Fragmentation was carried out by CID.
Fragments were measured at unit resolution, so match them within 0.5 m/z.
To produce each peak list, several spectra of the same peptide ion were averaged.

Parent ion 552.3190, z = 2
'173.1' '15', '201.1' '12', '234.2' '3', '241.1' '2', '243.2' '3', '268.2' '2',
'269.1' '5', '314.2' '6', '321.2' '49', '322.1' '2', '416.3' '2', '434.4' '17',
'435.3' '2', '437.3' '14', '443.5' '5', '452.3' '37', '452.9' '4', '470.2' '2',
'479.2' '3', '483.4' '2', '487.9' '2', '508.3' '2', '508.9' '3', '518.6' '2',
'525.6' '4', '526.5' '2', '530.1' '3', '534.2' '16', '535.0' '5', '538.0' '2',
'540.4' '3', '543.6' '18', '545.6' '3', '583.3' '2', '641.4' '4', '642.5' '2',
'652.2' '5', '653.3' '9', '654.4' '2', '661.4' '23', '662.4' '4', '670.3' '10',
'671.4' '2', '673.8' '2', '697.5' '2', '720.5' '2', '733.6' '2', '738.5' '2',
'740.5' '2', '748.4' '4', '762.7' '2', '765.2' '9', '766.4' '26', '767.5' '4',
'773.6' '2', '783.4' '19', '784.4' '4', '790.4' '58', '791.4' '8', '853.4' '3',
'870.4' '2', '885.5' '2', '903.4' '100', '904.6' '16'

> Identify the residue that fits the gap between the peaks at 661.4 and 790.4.
Measured gap 129.0 versus residue mass 129.0: a match to glutamate (E).

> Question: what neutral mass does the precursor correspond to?
Applying (m/z − 1.00728) × 2 yields 1102.623 Da.

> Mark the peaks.
mz,ion
234.2,y2
321.2,y3
434.4,y4
661.4,y6
790.4,y7
903.4,y8
452.3,y8^2+
508.9,y9^2+
201.1,b2
314.2,b3
670.3,b6
783.4,b7
870.4,b8
416.3,y4-18
885.5,y8-18
653.3,b6-17
766.4,b7-17
853.4,b8-17
173.1,a2
543.6,precursor-18^2+
435.3,y4 13C
654.4,b6-17 13C
662.4,y6 13C
671.4,b6 13C
767.5,b7-17 13C
784.4,b7 13C
791.4,y7 13C
904.6,y8 13C

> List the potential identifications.
SLIENILSSK (high)

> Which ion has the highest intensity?
m/z 903.4 represents y8, namely the last 8 residues (IENILSSK), charge 1+.

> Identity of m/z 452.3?
The peak at m/z 452.3 is the ion y8^2+, which here means the last 8 residues (IENILSSK), charge 2+.